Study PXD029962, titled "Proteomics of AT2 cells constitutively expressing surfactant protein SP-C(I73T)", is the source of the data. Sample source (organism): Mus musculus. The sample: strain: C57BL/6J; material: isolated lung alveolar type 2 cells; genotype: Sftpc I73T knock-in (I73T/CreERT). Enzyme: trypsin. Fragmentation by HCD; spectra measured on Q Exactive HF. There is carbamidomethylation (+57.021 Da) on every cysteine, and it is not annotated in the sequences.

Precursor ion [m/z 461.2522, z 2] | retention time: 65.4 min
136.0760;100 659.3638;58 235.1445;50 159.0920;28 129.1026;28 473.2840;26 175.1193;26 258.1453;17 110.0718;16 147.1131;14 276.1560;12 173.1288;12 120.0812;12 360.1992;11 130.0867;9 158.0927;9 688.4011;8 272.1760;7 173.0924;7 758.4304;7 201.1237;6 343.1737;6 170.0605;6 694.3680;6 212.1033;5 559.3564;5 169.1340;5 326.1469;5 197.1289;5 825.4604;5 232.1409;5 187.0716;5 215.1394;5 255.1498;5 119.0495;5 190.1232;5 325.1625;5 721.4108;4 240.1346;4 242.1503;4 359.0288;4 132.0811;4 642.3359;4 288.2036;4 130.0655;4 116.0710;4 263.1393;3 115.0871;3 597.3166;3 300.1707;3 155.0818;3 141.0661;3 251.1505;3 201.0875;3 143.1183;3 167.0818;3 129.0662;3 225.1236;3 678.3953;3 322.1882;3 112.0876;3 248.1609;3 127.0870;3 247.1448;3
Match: YVWLQGR
Assignment confidence: 99%
Also possible: none
Calculated monoisotopic mass: 920.4868 Da
Explained intensity: 55%
Cleavages seen: 6 of 6
Organism: Mus musculus
Peak assignments:
136.0760  imm Y
659.3638  y5
235.1445  a2
159.0920  imm W
473.2840  y4
175.1193  y1
360.1992  y3
158.0927  y1-NH3
272.1760  internal-WL-CO
758.4304  y6
343.1737  y3-NH3
232.1409  y2
242.1503  internal-LQ
642.3359  y5-NH3
263.1393  b2
300.1707  internal-WL
112.0876  imm R-NH3